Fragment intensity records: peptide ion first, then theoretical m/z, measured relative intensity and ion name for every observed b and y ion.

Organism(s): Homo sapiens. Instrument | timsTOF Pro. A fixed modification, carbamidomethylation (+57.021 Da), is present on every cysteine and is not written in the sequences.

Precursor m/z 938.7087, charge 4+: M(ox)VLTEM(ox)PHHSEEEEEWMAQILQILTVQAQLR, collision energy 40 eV
[487.299, 54.9] <y4>
[615.357, 43.0] <y5>
[714.426, 49.3] <y6>
[815.473, 100.0] <y7>
[834.374, 65.5] <b7>
[928.557, 85.2] <y8>
[1013.911, 64.1] <b16(2+)>
[1041.641, 34.5] <y9>
[1079.432, 57.8] <b17(2+)>
[1114.950, 50.7] <b18(2+)>
[1169.700, 16.9] <y10>
[1178.980, 71.1] <b19(2+)>
[1235.522, 32.4] <b20(2+)>
[1282.784, 50.7] <y11>
[1292.064, 48.6] <b21(2+)>

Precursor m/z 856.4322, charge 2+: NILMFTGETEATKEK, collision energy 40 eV
[341.218, 79.5] <b3>
[404.250, 100.0] <y3>
[472.259, 79.5] <b4>
[705.378, 92.0] <y6>
[806.425, 84.1] <y7>
[992.490, 58.0] <y9>
[1093.537, 92.0] <y10>
[1207.566, 28.4] <b11>
[1240.606, 78.4] <y11>
[1371.646, 53.4] <y12>
[1484.730, 23.9] <y13>

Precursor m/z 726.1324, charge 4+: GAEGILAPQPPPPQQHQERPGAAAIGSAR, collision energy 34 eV
[315.130, 74.8] <b4>
[428.214, 56.5] <b5>
[541.298, 51.3] <b6>
[612.335, 54.8] <b7>
[870.479, 67.8] <y10>
[887.459, 100.0] <y17(2+)>
[935.985, 59.1] <y18(2+)>
[984.512, 85.2] <y19(2+)>
[1033.038, 69.6] <y20(2+)>
[1097.067, 61.7] <y21(2+)>

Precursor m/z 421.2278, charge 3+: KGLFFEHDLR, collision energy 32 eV
[288.203, 95.7] <y2>
[403.230, 100.0] <y3>
[540.289, 66.9] <y4>
[669.331, 60.9] <y5>
[816.400, 58.3] <y6>
[963.468, 77.4] <y7>

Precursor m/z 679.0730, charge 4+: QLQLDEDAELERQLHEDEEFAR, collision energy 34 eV
[246.156, 65.1] <y2>
[370.208, 55.3] <b3>
[522.267, 36.8] <y4>
[573.265, 64.5] <y9(2+)>
[651.310, 14.5] <y5>
[715.345, 100.0] <y11(2+)>
[766.337, 42.1] <y6>
[779.866, 19.7] <y12(2+)>
[836.408, 57.2] <y13(2+)>
[842.389, 41.5] <b7>
[895.379, 50.6] <y7>
[900.929, 48.0] <y14(2+)>
[936.448, 44.1] <y15(2+)>
[993.961, 62.5] <y16(2+)>
[1032.438, 46.7] <y8>
[1058.483, 38.8] <y17(2+)>
[1115.996, 59.9] <y18(2+)>
[1172.538, 54.6] <y19(2+)>

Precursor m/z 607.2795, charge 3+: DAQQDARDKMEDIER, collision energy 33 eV
[417.246, 51.7] <y3>
[450.694, 7.4] <b8(2+)>
[514.741, 8.2] <b9(2+)>
[558.215, 8.2] <b5>
[580.262, 72.9] <b10(2+)>
[596.293, 96.7] <y9(2+)>
[631.812, 70.5] <y10(2+)>
[644.783, 53.3] <b11(2+)>
[661.315, 86.1] <y5>
[689.325, 94.2] <y11(2+)>
[702.296, 84.4] <b12(2+)>
[753.354, 100.0] <y12(2+)>
[792.356, 87.7] <y6>
[817.384, 47.5] <y13(2+)>
[852.902, 53.3] <y14(2+)>
[900.381, 22.9] <b8>

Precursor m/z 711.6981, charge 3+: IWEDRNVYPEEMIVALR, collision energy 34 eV
[359.240, 42.3] <y3>
[407.696, 51.0] <b6(2+)>
[458.309, 27.3] <y4>
[529.289, 55.2] <y9(2+)>
[571.393, 59.3] <y5>
[587.288, 35.6] <b9(2+)>
[610.821, 19.1] <y10(2+)>
[702.433, 29.4] <y6>
[716.331, 40.7] <b11(2+)>
[814.384, 22.7] <b6>
[831.476, 20.6] <y7>
[913.453, 24.2] <b7>
[917.462, 44.8] <y15(2+)>
[960.518, 24.7] <y8>
[1010.501, 40.7] <y16(2+)>
[1057.571, 100.0] <y9>
[1076.516, 28.9] <b8>

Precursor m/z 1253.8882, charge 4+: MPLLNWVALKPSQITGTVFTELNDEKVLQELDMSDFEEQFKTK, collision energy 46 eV
[342.185, 39.6] <b3>
[455.269, 9.4] <b4>
[523.324, 21.9] <y4>
[569.312, 46.9] <b5>
[629.801, 100.0] <y10(2+)>
[695.321, 79.2] <y11(2+)>
[796.455, 53.1] <b14(2+)>
[854.459, 69.8] <b7>
[1038.580, 94.8] <b9>
[1408.171, 71.9] <y23(2+)>

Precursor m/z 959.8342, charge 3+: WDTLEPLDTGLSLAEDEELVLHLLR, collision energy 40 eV
[403.161, 20.9] <b3>
[516.245, 24.9] <b4>
[538.346, 27.1] <y4>
[618.851, 26.5] <y10(2+)>
[645.288, 15.0] <b5>
[651.430, 11.3] <y5>
[750.498, 6.4] <y6>
[818.949, 22.0] <y14(2+)>
[855.425, 15.3] <b7>
[904.002, 41.3] <y16(2+)>
[954.525, 16.6] <y17(2+)>
[992.625, 2.7] <y8>
[1012.039, 43.2] <y18(2+)>
[1117.107, 100.0] <y20(2+)>
[1121.668, 15.3] <y9>
[1181.629, 16.1] <y21(2+)>
[1238.171, 29.0] <y22(2+)>
[1241.605, 13.4] <b11>
[1288.695, 20.6] <y23(2+)>
[1295.650, 2.4] <b23(2+)>
[1346.208, 19.0] <y24(2+)>
[1436.774, 6.2] <y12>
[1512.758, 17.4] <b14>

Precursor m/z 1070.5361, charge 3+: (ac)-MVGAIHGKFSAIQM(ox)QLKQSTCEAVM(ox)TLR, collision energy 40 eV
[330.148, 19.8] <b3>
[498.236, 17.6] <y8(2+)>
[514.269, 17.4] <b5>
[1014.032, 16.5] <b18(2+)>
[1070.532, 100.0] <y18(2+)>
[1070.545, 62.0] <b10>
[1405.212, 12.1] <y24(2+)>

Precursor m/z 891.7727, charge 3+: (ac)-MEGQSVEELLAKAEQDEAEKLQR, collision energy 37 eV
[360.122, 44.7] <b3>
[437.243, 45.2] <y7(2+)>
[488.181, 58.6] <b4>
[494.757, 48.0] <y8(2+)>
[575.213, 20.7] <b5>
[673.399, 33.5] <y5>
[722.873, 6.1] <y12(2+)>
[758.392, 84.9] <y13(2+)>
[779.377, 42.5] <b14(2+)>
[814.934, 46.9] <y14(2+)>
[871.476, 45.8] <y15(2+)>
[873.479, 38.5] <y7>
[988.506, 40.2] <y8>
[1000.518, 19.6] <y17(2+)>
[1050.053, 39.1] <y18(2+)>
[1093.569, 40.2] <y19(2+)>
[1186.070, 53.1] <b21(2+)>
[1186.109, 55.3] <y21(2+)>
[1250.630, 100.0] <y22(2+)>
[1428.704, 37.4] <b13>
[1444.739, 5.0] <y12>

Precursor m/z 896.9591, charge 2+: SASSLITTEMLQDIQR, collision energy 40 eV
[246.108, 57.1] <b3>
[303.178, 38.2] <y2>
[333.140, 37.1] <b4>
[446.225, 79.4] <b5>
[531.289, 58.3] <y4>
[559.309, 32.9] <b6>
[659.347, 37.1] <y5>
[660.356, 42.4] <b7>
[772.431, 16.5] <y6>
[890.447, 61.8] <b9>
[903.472, 10.6] <y7>
[1021.487, 25.9] <b10>
[1032.514, 30.0] <y8>
[1133.562, 30.6] <y9>
[1134.571, 47.7] <b11>
[1234.610, 100.0] <y10>
[1347.694, 59.4] <y11>

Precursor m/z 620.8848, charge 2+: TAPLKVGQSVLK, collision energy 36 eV
[383.229, 59.4] <b4>
[610.392, 77.2] <b6>
[631.377, 71.3] <y6>
[667.414, 77.2] <b7>
[730.446, 100.0] <y7>
[858.541, 44.6] <y8>
[971.625, 65.3] <y9>
[1068.678, 76.2] <y10>